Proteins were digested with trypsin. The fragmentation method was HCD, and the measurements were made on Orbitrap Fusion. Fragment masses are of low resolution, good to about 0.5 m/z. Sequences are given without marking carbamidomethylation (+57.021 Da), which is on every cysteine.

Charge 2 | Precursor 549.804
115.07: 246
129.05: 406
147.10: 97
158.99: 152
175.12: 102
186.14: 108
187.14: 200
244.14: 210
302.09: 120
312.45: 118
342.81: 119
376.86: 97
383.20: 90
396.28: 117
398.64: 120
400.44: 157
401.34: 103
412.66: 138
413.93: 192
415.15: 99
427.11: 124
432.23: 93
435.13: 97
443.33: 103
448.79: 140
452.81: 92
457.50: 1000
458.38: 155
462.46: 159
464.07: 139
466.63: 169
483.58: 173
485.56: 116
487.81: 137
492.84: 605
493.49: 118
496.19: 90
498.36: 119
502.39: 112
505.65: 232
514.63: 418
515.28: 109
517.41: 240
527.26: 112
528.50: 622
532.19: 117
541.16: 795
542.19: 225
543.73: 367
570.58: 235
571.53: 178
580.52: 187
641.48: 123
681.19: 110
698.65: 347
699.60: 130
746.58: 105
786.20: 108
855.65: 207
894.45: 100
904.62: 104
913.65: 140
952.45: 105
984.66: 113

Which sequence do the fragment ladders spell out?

A precursor at m/z 549.804 with charge 2+ means a neutral mass of 1097.593 Da.

y series read C-terminus first; origin at water plus a proton (19.018):
y? 400.44: +381.42 = unidentified residues
y? 457.50: +57.06 = G
y? 570.58: +113.08 = L/I
y? 698.65: +128.07 = K/Q
y? 913.65: +215.00 = possibly K/Q + S, or N + T
y? 984.66: +71.01 = A
End of the y ladder to MH+: 113.94 = maybe N, or G + G

b series, reading in from the N-terminus, initial value a proton (1.007):
b2 186.14: +185.13 = possibly A + N, or G + K/Q
b4 401.34: +215.20 = possibly K/Q + S, or N + T
b? 855.65: +454.31 = unidentified residues
Between the last b ion and the whole peptide (MH+ - H2O): 224.94 = possibly K/Q + P

b 855.65 plus y 400.44 differs from the neutral mass plus two protons by 156.48 = R

Putting the steps together: {113.94}A{215.20}(K/Q)LGR{224.94}. This is not a full sequence. L stands for leucine or isoleucine, which have the same mass.

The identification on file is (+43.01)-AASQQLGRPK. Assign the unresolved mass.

113.94 Da is (+43.01)-A, whose residues add up to 114.043.
215.20 Da is SQ, whose residues add up to 215.091.
224.94 Da is PK, whose residues add up to 225.148.
The whole peptide comes to 1097.594 Da, against 1097.593 measured.

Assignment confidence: probable
Assigned peaks:
400.44 → y3
457.50 → y4
570.58 → y5
698.65 → y6
413.93 → y7²⁺
913.65 → y8
984.66 → y9
492.84 → y9²⁺
186.14 → b2
401.34 → b4
855.65 → b8
541.16 → parent-H2O²⁺
458.38 → y4 M+1